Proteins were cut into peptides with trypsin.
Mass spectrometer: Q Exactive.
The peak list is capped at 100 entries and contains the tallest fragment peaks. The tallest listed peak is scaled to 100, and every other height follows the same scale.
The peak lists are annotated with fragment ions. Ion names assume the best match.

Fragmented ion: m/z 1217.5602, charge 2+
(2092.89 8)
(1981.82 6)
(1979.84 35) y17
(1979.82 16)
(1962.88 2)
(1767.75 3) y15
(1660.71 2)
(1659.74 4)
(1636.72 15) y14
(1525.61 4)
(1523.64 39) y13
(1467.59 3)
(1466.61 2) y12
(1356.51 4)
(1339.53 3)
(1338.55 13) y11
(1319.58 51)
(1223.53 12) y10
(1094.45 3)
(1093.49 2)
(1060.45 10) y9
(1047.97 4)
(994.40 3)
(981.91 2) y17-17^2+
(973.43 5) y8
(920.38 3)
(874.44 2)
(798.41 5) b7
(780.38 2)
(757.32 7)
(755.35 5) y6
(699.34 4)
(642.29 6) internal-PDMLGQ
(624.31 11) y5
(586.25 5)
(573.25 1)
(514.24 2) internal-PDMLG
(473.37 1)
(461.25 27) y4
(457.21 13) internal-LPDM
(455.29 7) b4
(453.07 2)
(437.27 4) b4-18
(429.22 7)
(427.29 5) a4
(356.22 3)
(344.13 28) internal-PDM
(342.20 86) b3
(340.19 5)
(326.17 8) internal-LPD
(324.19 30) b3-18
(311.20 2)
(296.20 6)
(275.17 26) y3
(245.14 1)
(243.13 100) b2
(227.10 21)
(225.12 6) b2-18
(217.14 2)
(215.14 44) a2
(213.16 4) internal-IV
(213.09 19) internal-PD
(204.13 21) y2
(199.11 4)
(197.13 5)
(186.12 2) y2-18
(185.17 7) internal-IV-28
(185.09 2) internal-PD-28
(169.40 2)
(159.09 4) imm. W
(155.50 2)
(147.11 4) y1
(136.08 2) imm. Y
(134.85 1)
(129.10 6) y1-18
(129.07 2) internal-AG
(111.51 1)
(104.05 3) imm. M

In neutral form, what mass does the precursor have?
2433.106 Da = 2 × (m/z − 1.00728).

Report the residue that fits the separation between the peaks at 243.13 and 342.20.
The residue matching the gap of 99.07 is valine (V), residue mass 99.07.

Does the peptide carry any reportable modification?
No modification to report.

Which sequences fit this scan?
EIVLPDMLGQDYSSMMYWAGK
Estimated confidence: confident